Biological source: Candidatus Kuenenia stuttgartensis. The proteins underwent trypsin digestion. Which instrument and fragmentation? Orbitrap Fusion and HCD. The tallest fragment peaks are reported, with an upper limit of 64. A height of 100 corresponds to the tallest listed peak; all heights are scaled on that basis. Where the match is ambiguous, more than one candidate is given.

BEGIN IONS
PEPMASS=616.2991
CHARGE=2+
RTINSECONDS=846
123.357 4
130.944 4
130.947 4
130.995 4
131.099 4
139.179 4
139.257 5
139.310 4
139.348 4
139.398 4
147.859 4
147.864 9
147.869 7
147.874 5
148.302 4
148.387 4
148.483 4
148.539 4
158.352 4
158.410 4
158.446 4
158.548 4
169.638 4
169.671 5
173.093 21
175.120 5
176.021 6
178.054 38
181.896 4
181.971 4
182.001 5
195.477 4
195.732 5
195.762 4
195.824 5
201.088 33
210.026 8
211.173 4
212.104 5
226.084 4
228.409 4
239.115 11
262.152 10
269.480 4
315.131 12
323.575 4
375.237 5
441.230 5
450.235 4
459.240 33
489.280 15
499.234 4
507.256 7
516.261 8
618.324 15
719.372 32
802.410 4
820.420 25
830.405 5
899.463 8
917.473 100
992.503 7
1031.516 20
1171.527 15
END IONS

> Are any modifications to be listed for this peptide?
No, none.

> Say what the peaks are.
175.120 is y1 +R, 262.152 is y2 +S, 375.237 is y3 +I, 489.280 is y4 +N, 618.324 is y5 +E, 719.372 is y6 +T, 820.420 is y7 +T, 917.473 is y8 +P, 459.240 is y8^2+, 1031.516 is y9 +N, 516.261 is y9^2+, 201.088 is b2 +AE, 315.131 is b3 +N, 802.410 is y7-H2O, 899.463 is y8-H2O, 450.235 is y8-H2O^2+, 507.256 is y9-H2O^2+, 173.093 is a2, 212.104 is internal NP

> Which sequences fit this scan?
AENPTTENISR
ID confidence: 0.99